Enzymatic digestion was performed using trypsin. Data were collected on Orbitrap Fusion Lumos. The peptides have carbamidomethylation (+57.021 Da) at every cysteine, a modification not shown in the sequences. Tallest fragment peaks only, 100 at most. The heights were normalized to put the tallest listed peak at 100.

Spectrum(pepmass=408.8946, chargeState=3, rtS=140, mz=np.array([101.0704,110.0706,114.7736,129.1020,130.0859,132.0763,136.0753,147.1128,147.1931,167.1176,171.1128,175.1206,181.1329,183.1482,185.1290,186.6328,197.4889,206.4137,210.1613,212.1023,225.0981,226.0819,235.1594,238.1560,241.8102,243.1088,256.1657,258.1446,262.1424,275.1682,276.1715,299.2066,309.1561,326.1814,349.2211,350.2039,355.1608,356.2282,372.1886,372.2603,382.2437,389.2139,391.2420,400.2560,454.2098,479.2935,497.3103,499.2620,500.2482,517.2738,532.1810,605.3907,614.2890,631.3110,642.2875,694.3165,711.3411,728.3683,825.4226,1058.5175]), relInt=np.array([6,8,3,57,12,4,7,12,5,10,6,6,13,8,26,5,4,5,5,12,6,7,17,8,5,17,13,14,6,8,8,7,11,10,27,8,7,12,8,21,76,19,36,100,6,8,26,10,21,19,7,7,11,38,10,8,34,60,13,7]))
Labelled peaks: 147.1128 is y1; 275.1682 is y2; 389.2139 is y3; 517.2738 is y4; 631.3110 is y5; 728.3683 is y6; 825.4226 is y7; 499.2620 is y9(2+); 299.2066 is b3; 400.2560 is b4; 497.3103 is b5; 129.1020 is y1-H2O; 130.0859 is y1-NH3; 258.1446 is y2-NH3; 372.1886 is y3-NH3; 500.2482 is y4-NH3; 614.2890 is y5-NH3; 711.3411 is y6-NH3; 210.1613 is b2-H2O; 382.2437 is b4-H2O; 479.2935 is b5-H2O; 372.2603 is a4; 171.1128 is internal-VA; 212.1023 is internal-PN; 243.1088 is internal-NQ; 309.1561 is internal-PPN; 101.0704 is imm Q
Sequences that fit: {"KVATPPNQNQK": "confident, 99%"}
Modified residues: none
Molecular formula: C52H89N17O17
Theoretical neutral mass: 1223.6622 Da
Precursor mass error: -0.2 ppm
Intensity explained: 66%
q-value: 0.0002
Precursor neutral mass: 1223.662 Da
Stretches of unproven order: K1-V2